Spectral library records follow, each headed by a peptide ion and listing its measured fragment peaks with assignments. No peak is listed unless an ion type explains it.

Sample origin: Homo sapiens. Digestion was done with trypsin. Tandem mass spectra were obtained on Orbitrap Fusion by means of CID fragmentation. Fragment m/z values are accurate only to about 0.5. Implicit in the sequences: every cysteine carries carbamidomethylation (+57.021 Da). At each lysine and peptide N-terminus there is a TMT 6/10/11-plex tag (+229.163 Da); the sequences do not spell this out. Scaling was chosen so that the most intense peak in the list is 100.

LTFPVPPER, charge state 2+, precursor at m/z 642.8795
315.30, 15 (a1)
343.26, 35 (b1)
444.29, 29 (b2)
481.27, 35 (y4-NH3)
498.37, 42 (y4)
563.27, 17 (a3)
573.31, 23 (b3-H2O)
591.40, 54 (b3)
634.00, 79 (parent-H2O++)
694.31, 80 (y6)
695.37, 14 (y6 isotope)
787.38, 100 (b5)
841.50, 41 (y7)
884.48, 13 (b6)
942.29, 66 (y8)
943.43, 13 (y8 isotope)
Reliability: 0.99

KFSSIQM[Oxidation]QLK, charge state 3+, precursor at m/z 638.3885
376.38, 4 (y1)
377.34, 1 (y1 isotope)
455.11, 3 (b4++)
489.45, 3 (y2)
511.65, 3 (b5++)
617.55, 100 (y3)
713.29, 4 (b8++)
769.79, 3 (b9++)
Reliability: 0.99

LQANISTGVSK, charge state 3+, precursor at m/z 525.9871
360.90, 5 (y5++)
376.32, 58 (y1)
377.29, 9 (y1 isotope)
428.85, 7 (b6++)
463.34, 68 (y2)
464.29, 12 (y2 isotope)
470.39, 30 (b7-H2O++)
498.95, 64 (b8-H2O++)
508.15, 34 (b8++)
557.53, 78 (b9++)
562.37, 14 (y3)
563.47, 3 (y3 isotope)
601.06, 100 (b10++)
619.37, 18 (y4)
620.43, 3 (y4 isotope)
769.36, 9 (b5)
Reliability: 0.99

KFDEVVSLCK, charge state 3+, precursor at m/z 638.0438
376.42, 52 (y1)
425.44, 79 (b3++)
489.95, 67 (b4++)
523.44, 14 (y7-H2O++)
536.36, 37 (y2)
537.37, 12 (y2 isotope)
539.61, 100 (b5++)
589.09, 74 (b6++)
623.65, 67 (b7-H2O++)
649.46, 14 (y3)
680.13, 21 (b8-H2O++)
689.02, 13 (b8++)
736.33, 52 (y4)
737.43, 15 (y4 isotope)
835.51, 24 (y5)
Reliability: 0.99

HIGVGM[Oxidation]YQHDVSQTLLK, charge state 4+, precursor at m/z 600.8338
376.42, 31 (y1)
377.40, 6 (y1 isotope)
480.30, 7 (b2)
489.49, 85 (y2)
490.67, 17 (y2 isotope)
638.29, 100 (b15+++)
676.03, 55 (b16+++)
849.65, 13 (b13++)
891.29, 33 (b14-H2O++ or b14-NH3++)
900.17, 21 (b14++)
956.71, 9 (b15++)
Reliability: 0.98

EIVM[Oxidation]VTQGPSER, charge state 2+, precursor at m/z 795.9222
359.32, 10 (b1)
472.38, 10 (b2)
545.33, 5 (y5)
571.41, 8 (b3)
774.43, 100 (y7)
787.27, 39 (parent-H2O++)
Reliability: 0.99